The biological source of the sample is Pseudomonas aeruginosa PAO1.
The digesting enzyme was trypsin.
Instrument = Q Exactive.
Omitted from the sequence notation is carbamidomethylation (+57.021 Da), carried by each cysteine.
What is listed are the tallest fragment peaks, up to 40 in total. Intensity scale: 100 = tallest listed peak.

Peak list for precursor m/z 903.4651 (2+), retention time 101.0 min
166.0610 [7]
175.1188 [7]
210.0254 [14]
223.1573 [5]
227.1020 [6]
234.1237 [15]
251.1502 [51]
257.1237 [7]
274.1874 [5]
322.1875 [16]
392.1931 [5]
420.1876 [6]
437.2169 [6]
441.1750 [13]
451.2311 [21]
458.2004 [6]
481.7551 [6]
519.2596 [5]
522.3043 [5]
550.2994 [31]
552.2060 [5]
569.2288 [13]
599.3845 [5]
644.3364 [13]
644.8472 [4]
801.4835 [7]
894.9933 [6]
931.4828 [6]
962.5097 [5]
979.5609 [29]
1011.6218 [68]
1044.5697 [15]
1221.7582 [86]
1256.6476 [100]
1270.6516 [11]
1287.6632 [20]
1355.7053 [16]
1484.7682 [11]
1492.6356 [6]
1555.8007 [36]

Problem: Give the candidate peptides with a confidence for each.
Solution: LHAEVPDLTEQGIEVR [0.90]

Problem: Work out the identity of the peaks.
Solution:
y(11): 1256.6476
b(2): 251.1502
y(14): 1555.8007
b(5): 550.2994
b(4): 451.2311
y(12): 1355.7053
b(3): 322.1875
y(9): 1044.5697
y(13): 1484.7682
y(1): 175.1188
y(8): 931.4828
int HAEV: 437.2169
a(5): 522.3043
a(2): 223.1573
y(2): 274.1874

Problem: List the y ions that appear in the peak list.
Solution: y1, y2, y8, y9, y11, y12, y13 and y14.

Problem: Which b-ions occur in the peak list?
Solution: b2, b3, b4 and b5.